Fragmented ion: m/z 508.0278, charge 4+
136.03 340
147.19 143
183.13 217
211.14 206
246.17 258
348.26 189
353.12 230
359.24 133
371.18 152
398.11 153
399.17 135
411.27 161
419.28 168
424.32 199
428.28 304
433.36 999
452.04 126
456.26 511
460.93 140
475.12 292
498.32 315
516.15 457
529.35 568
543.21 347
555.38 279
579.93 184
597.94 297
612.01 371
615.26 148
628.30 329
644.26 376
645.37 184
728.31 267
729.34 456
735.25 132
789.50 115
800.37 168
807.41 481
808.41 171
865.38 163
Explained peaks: 246.17 = y_2, 359.24 = y_3, 456.26 = y_4, 543.21 = y_5, 644.26 = y_6, 807.41 = y_7, 460.93 = y_8²⁺, 516.15 = b_5, 615.26 = b_6, 728.31 = b_7, 865.38 = b_8, 433.36 = b_8²⁺, 555.38 = b_10²⁺, 612.01 = b_11²⁺, 628.30 = b_17³⁺, 735.25 = b_13-NH3²⁺ or b_13-H2O²⁺, 136.03 = immonium Y, 645.37 = y_6+i, 808.41 = y_7+i
Match: RSSQGVLHM[+15.9949]PLYTSPIVK, probability 0.99
PTMs: oxidation on M9; Formula: C90H149N25O26S; Calculated monoisotopic mass: 2028.0826 Da; Precursor mass error: -0.3 ppm; Matched intensity: 56%; Cleavages seen: 12 of 17; Observed mass: 2028.082 Da; Order not fixed by the main ion series: R1-G5, M9-P10

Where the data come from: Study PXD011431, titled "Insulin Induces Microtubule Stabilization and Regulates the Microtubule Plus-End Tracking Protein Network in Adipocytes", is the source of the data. The study's record names Rattus norvegicus and Mus musculus. Fragment m/z values are accurate only to about 0.5.